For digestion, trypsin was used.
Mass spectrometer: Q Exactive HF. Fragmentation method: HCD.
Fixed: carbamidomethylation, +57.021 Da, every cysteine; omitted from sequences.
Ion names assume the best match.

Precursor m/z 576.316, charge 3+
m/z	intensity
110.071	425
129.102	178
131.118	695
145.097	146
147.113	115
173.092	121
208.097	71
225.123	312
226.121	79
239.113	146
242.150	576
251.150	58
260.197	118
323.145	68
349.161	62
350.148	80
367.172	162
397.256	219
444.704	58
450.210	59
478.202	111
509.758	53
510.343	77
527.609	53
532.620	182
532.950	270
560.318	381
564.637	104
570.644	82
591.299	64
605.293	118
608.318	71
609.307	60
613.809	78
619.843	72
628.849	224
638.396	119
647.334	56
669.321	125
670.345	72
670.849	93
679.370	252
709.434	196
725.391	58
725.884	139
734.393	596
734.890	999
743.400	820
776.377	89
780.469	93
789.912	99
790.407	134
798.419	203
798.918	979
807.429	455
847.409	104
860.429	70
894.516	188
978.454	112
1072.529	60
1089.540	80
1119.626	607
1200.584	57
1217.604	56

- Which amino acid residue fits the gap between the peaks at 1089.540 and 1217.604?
  Here the gap is 128.064, a match for glutamine (Q) with its residue mass of 128.059.

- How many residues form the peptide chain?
  Number of residues: 15.

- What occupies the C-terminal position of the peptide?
  Lysine, i.e. K.

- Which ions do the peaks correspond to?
  147.11 (y(1)), 260.20 (y(2)), 397.26 (y(3)), 510.34 (y(4)), 638.40 (y(5)), 709.43 (y(6)), 780.47 (y(7)), 894.52 (y(8)), 1119.63 (y(10)), 560.32 (y(10)(2+)), 628.85 (y(11)(2+)), 679.37 (y(12)(2+)), 743.40 (y(13)(2+)), 807.43 (y(14)(2+)), 242.15 (b(2)), 608.32 (b(5)), 509.76 (b(9)(2+)), 1089.54 (b(10)), 1217.60 (b(11)), 609.31 (b(11)(2+)), 129.10 (y(1)-H2O), 670.85 (y(12)-NH3(2+)), 734.39 (y(13)-H2O(2+)), 734.89 (y(13)-NH3(2+)), 798.42 (y(14)-H2O(2+)), 798.92 (y(14)-NH3(2+)), 225.12 (b(2)-NH3), 1072.53 (b(10)-NH3), 1200.58 (b(11)-NH3), 570.64 (parent-NH3(3+)), 226.12 (internal PQ), 239.11 (internal TH), 251.15 (internal IH), 349.16 (internal QTH-H2O), 367.17 (internal QTH), 110.07 (immonium H)

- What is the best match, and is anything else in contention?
  1) LQQTHPQNAAQIHLK - 0.99

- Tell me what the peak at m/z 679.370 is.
  The signal at m/z 679.370 is annotated y(12)(2+): the last 12 residues (THPQNAAQIHLK), charge 2+.

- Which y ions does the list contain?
  y1, y2, y3, y4, y5, y6, y7, y8, y10, y11, y12, y13 and y14.

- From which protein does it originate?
  Spectrin alpha chain, non-erythrocytic 1 (F2P81_016416, A0A6A4SL42), residues 399 to 413 (not unique: other genes encoding it, 2).